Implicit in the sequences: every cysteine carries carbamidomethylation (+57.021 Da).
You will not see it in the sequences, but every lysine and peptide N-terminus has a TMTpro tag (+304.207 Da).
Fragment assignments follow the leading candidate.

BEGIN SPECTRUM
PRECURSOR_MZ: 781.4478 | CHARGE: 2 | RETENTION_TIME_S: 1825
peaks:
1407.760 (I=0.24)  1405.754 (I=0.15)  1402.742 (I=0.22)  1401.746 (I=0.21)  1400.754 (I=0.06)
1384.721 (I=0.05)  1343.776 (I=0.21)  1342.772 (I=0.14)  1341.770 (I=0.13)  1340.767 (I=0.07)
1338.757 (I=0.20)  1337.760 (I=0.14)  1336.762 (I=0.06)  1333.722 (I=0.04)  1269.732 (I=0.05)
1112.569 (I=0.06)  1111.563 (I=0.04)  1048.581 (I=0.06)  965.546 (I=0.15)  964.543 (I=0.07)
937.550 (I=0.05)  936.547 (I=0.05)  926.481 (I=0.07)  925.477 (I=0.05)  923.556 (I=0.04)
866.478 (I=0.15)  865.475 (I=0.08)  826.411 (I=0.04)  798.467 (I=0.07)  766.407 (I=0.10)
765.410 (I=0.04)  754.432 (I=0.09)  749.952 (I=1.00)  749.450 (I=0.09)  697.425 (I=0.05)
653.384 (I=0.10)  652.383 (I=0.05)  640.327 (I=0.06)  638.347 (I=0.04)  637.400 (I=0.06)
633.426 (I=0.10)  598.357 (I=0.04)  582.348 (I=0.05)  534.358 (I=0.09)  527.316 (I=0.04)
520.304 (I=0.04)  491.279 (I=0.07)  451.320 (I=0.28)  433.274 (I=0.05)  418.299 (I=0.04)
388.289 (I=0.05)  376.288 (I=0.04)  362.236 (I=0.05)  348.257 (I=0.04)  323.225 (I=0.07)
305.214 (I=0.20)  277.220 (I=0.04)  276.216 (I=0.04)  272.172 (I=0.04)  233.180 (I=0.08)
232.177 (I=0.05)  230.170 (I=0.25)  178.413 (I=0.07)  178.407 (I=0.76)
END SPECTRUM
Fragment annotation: [(305.21, "whole tag"), (362.24, "b1+"), (451.32, "y1+"), (491.28, "b2+"), (534.36, "y2-CH4SO+"), (598.36, "y2+"), (633.43, "y3-CH4SO+"), (638.35, "b3+"), (697.43, "y3+"), (749.45, "parent-CH4SO++"), (766.41, "b4+"), (865.48, "b5+"), (936.55, "a6+"), (937.55, "a6+ 13C"), (964.54, "b6+")]
Sequence: GEFQVVM[Oxidation]K
Match probability: 0.90
PTMs: oxidation on M7; Formula: C58[13C]14H118N12[15N]4O19S; Monoisotopic mass: 1560.8831 Da; Precursor mass error: -1.3 ppm; Explained intensity: 19%; Source protein: Paladin (PALD1, Q9ULE6); Location: 704-711; Measured neutral mass: 1560.881 Da; Stretches of unproven order: none

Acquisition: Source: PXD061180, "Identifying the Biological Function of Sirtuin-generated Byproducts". Biological source: Homo sapiens. Experimental condition: strain: HCT116; material: cell lysate; extract: soluble fraction after 48-58 °C heat gradient; multiplexed treatments: water control, O-acetyl-ADP-ribose, ADP-ribose, nicotinamide, NAD, AMP (1 mM each). For digestion, trypsin was used. Setup: Orbitrap Fusion Lumos, HCD.